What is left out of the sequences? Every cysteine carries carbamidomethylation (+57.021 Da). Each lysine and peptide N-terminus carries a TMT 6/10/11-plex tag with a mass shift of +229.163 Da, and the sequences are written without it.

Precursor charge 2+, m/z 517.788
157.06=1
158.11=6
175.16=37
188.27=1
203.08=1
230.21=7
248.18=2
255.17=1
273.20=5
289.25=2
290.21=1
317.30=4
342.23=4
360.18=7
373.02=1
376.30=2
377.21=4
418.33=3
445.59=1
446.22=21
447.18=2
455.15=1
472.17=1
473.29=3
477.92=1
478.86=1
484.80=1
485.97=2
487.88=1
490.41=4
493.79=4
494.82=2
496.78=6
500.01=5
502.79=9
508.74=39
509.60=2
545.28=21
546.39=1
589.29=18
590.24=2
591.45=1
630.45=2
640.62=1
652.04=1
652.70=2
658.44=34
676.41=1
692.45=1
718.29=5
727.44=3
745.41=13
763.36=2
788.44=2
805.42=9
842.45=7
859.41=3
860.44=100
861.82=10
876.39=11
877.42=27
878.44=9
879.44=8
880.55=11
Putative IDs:
* SEVLSDR | 0.99
Formula: C40[13C]4H76N11[15N]O16
Calculated monoisotopic mass: 1033.5607 Da
Protein: Gut-specific cysteine proteinase (PAPYR_6315, A0ABQ8UFJ1)
Position in protein: 105-111
Species: Paratrimastix pyriformis
Precursor neutral mass: 1033.561 Da
Order taken from the database: none
Annotation: 860.44 b6 | 508.74 prec-18(2+) | 175.16 y1 | 658.44 b4 | 446.22 b2 | 545.28 b3 | 589.29 y5 | 745.41 b5 | 360.18 y3-17 | 842.45 b6-18 | 158.11 y1-17 | 718.29 y6 | 273.20 y2-17 | 317.30 b1 | 377.21 y3 | 418.33 a2 | 727.44 b5-18 | 473.29 y4-17 | 630.45 a4 | 590.24 y5 13C | 447.18 b2 13C | 546.39 b3 13C

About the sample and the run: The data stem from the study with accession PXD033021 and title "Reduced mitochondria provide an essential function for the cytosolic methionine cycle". The sample was prepared from Paratrimastix pyriformis. Proteins were subjected to digestion with trypsin. Tandem mass spectra were obtained on Orbitrap Fusion by means of CID fragmentation. Fragment tolerance: 0.5 m/z.